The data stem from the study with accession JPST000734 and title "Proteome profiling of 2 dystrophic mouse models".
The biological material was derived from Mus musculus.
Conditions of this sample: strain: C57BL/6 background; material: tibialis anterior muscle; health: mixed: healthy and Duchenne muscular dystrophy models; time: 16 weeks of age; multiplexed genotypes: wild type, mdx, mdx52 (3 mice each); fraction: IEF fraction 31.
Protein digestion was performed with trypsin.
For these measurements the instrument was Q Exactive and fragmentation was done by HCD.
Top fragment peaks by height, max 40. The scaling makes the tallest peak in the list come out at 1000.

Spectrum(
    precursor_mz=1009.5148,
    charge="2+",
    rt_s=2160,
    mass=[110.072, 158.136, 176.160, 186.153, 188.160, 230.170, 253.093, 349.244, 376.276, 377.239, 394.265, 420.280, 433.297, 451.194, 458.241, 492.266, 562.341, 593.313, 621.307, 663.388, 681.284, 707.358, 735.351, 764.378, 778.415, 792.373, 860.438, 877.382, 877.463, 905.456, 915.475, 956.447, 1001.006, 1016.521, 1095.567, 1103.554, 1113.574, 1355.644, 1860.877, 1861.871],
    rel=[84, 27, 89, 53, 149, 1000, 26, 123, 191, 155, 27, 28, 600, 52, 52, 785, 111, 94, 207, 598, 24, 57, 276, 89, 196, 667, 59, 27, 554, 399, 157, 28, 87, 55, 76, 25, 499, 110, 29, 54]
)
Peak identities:
- 376.28: y1 +K[TMT6plex]
- 433.30: y2 +G
- 562.34: y3 +E
- 663.39: y4 +T
- 778.42: y5 +D
- 915.48: y6 +H
- 1016.52: y7 +T
- 1113.57: y8 +P
- 377.24: b1 +[TMT6plex]-F
- 492.27: b2 +D
- 621.31: b3 +E
- 735.35: b4 +N
- 792.37: b5 +G
- 905.46: b6 +L
- 1103.55: b8 +PT
- 1355.64: b10 +HD
- 1095.57: y8-H2O
- 349.24: a1
- 593.31: a3
- 707.36: a4
- 764.38: a5
- 877.46: a6
- 1001.01: precursor-NH3^2+
- 253.09: int HD
- 451.19: int PTHD
- 681.28: int PTHDTE
- 110.07: imm. H
- 230.17: whole tag
Best hit: [TMT6plex]-FDENGLPTHDTEGK[TMT6plex]
Certainty: almost certain, 99%
Other contenders: none in contention
Modified residues: a TMT 6/10/11-plex tag on the N-terminus and a TMT 6/10/11-plex tag on K14 | Chemical formula: C82[13C]8H138N20[15N]2O30 | Monoisotopic mass: 2017.0158 Da | Protein match: Cysteine--tRNA ligase, cytoplasmic (Cars1, Q9ER72) | Measured neutral mass: 2017.015 Da | Residues the ladder does not order: none